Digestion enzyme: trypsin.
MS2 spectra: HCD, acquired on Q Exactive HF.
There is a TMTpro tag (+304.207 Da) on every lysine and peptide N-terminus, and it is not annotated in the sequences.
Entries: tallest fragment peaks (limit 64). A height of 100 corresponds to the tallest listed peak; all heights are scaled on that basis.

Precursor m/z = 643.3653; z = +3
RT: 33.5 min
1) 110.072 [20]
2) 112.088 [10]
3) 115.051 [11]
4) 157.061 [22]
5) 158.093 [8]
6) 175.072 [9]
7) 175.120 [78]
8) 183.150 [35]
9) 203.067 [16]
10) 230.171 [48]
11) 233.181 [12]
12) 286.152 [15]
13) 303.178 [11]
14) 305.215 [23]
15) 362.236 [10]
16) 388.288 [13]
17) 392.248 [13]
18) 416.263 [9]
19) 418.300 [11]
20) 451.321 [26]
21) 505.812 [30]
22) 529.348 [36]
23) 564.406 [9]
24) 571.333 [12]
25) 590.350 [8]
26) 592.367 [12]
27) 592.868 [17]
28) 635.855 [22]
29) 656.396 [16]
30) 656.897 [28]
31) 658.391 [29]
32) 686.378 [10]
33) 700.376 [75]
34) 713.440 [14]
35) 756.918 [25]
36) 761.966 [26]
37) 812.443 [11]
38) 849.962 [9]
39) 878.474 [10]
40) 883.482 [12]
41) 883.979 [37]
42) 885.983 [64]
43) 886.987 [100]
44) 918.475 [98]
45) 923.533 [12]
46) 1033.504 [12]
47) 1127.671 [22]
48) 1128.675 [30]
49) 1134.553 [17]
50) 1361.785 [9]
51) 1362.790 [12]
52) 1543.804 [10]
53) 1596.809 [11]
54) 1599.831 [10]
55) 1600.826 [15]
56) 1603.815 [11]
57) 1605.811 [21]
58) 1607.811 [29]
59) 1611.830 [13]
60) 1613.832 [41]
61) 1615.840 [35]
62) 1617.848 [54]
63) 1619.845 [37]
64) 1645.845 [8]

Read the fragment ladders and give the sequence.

In neutral form, the 3+ precursor at m/z 643.3653 has a mass of 1927.074 Da.

We read the y series from the C-terminus, starting from water plus a proton (19.018):
y1 175.120: +156.102 = R
y2 303.178: +128.058 = Q
y3 416.263: +113.085 = L/I
y4 529.348: +113.085 = L/I
y5 658.391: +129.043 = E
y7 918.475: +260.084 = a gap, perhaps E + M
y8 1033.504: +115.029 = D
y9 1134.553: +101.049 = T
Gap between the last y ion and the whole peptide (MH+): 793.53 = a gap, perhaps G + K(+304.21), after taking off the terminal +304.21

Sequence with mass gaps: <gap 793.53>TD<gap 260.084>ELLQR. Mass does not tell L from I, so L stands for either.

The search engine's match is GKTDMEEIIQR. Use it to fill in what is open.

Gap 793.53 -> [TMTpro]-GK[TMTpro] (793.531)
Gap 260.084 -> ME (260.083)
The whole peptide comes to 1927.069 Da, against 1927.074 measured.

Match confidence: 99%
Assignments:
112.088 immonium R-NH3
158.093 y1-NH3
175.120 y1
286.152 y2-NH3
303.178 y2
305.215 intact tag
362.236 b1
416.263 y3
505.812 b4++
529.348 y4
571.333 b5++
635.855 b6++
658.391 y5
700.376 b7++
756.918 b8++
918.475 y7
1033.504 y8
1134.553 y9